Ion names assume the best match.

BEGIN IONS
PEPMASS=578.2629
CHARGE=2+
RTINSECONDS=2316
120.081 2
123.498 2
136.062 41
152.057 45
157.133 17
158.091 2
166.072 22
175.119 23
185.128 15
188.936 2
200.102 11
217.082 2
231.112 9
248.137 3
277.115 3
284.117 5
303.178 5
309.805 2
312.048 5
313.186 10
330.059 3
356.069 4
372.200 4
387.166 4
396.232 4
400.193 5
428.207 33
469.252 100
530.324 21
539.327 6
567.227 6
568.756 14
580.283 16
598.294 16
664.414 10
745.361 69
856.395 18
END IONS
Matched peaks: 469.252 (y4-H3PO4), 745.361 (y6-H3PO4), 175.119 (y1), 157.133 (a2), 598.294 (y5-H3PO4), 185.128 (b2), 200.102 (int AQ), 313.186 (b3), 567.227 (y4), 303.178 (y2), 284.117 (y4++), 372.200 (y3-H3PO4), 277.115 (int FE), 158.091 (y1-NH3), 120.081 (imm(F))
Match: LAQFEPS[+79.9663]QR
How sure: high
PTMs: phosphorylation on S7; Elemental formula: C47H75N14O18P; Calculated monoisotopic mass: 1154.5121 Da; Error: -0.8 ppm; Bonds covered: 5 of 8; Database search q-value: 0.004; From protein: ATP-dependent RNA helicase A (DHX9, Q08211); Protein's organism: Homo sapiens; Observed mass: 1154.511 Da; Order not fixed by the main ion series: L1-A2, F4-E5, P6-S7

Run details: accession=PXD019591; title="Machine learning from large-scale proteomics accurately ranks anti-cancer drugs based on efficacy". The sample is from Homo sapiens. Conditions of this sample: material: cancer cell line. Protein cleavage by trypsin. For these measurements the instrument was Q Exactive Plus.